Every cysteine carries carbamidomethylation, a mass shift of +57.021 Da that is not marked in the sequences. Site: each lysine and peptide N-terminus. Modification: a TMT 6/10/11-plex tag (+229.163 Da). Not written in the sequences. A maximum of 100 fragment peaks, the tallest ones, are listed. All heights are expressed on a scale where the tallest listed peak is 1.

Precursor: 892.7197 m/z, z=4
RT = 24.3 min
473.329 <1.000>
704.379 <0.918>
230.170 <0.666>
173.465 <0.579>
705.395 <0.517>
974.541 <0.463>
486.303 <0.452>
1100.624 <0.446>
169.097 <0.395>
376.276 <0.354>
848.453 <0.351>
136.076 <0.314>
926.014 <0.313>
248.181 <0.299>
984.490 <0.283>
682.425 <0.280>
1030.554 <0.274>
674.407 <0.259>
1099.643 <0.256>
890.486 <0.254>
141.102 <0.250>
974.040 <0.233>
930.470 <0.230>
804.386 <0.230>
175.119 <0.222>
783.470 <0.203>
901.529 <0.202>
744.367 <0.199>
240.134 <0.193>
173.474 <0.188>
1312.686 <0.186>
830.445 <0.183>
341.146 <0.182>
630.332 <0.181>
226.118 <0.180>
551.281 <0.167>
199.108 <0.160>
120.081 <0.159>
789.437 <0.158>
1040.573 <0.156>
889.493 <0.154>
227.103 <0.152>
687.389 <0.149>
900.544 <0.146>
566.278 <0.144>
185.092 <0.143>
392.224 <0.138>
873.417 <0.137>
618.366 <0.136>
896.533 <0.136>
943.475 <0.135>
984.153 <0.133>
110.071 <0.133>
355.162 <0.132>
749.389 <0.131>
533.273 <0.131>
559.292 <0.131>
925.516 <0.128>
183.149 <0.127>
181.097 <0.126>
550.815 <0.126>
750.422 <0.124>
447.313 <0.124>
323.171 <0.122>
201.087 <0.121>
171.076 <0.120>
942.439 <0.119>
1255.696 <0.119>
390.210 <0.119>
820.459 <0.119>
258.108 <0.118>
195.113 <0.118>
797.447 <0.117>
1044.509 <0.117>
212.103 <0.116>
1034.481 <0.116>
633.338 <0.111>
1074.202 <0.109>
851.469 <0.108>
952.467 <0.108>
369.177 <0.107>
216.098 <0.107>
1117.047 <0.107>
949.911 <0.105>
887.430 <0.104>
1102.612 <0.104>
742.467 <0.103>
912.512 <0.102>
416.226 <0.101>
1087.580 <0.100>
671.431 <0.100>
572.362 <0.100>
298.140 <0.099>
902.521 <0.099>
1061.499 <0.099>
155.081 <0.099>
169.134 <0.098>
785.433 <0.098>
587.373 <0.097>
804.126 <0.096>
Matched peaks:
- 473.329: y2
- 704.379: b5
- 230.170: tag ion
- 974.541: y17++
- 1100.624: y8
- 376.276: y1
- 926.014: y16++
- 674.407: y4
- 890.486: y6
- 930.470: b7
- 341.146: int PEN
- 551.281: int PPPSTA
- 789.437: y5
- 550.815: y8++
- 1044.509: b8
- 633.338: b4
- 298.140: int APE
- 785.433: y13++
- 587.373: y3
Peptide candidates:
  NTTSAPENSSSTTLPPPSTAPTVPITN(+0.98)SNPK (0.90)
Molecular formula: C147[13C]8H253N37[15N]2O56 | Share of listed intensity explained: 31% | Backbone bonds with an ion: 14 of 30 | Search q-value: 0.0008 | Organism: Chaetomium thermophilum | Order not fixed by the main ion series: N1-S4, P6-E7, S9-L14, P16-S18, T19-V23, P24-I25

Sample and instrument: This sample is of Thermochaetoides thermophila origin. Sample conditions: strain: CGMCC 3.17990; material: mycelium; medium: CCM medium; time: 3 days growth; temperature: 30, 50 and 55 °C mixed in one TMT set; fraction: 2. Protease for the digest: trypsin. Instrument and fragmentation method: Q Exactive Plus, HCD.